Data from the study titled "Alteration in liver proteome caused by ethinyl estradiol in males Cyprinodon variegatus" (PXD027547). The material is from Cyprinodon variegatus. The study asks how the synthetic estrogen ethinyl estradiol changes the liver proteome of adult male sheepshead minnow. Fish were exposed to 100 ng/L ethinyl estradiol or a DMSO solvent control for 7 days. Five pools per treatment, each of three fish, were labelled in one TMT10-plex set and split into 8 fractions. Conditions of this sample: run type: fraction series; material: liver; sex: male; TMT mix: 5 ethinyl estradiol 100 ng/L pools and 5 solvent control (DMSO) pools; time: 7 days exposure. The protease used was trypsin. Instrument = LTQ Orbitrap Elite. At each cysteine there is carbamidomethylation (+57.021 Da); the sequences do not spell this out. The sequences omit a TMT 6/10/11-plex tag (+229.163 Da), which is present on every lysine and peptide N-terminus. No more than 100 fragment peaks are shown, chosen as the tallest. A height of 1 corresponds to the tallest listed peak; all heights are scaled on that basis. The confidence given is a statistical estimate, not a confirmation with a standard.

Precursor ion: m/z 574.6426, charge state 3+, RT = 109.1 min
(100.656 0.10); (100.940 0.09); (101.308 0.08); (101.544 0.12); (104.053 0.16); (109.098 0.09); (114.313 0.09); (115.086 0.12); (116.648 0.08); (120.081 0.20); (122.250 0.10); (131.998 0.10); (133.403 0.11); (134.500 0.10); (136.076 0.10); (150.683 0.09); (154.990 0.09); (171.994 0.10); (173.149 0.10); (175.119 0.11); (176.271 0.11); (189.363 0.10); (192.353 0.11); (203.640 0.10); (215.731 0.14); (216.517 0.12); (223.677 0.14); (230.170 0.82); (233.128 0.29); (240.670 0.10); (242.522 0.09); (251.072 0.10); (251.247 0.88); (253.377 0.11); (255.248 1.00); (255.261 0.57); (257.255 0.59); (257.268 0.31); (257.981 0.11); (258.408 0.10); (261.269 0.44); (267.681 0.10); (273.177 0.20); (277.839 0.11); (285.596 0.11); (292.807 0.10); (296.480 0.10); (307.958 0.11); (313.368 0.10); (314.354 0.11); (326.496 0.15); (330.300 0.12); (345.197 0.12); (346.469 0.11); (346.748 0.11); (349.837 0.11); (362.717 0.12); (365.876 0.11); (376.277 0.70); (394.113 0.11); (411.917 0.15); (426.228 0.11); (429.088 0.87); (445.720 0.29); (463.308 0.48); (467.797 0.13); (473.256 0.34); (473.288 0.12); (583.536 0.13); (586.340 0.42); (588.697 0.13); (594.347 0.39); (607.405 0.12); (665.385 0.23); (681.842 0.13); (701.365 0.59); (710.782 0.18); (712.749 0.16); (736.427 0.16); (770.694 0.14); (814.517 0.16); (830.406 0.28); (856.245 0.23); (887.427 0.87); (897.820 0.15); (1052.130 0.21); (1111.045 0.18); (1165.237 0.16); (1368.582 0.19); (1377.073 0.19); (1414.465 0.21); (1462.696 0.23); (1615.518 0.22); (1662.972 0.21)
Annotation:
376.277  y1 +K
463.308  y2 +S
594.347  y3 +M
665.385  y4 +A
736.427  y5 +A
345.197  b1 +D
473.256  b2 +Q
586.340  b3 +L
701.365  b4 +D
830.406  b5 +E
887.427  b6 +G
104.053  immonium M
230.170  tag ion
Likeliest peptide: DQLDEGVAAMSK
ID confidence: very strong
Could also be: -
Mods: only the fixed ones
Error: -0.7 ppm
Share of listed intensity explained: 28%
Bonds covered: 11 of 11
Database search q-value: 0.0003
Protein's organism: Cyprinodon variegatus
Observed mass: 1720.906 Da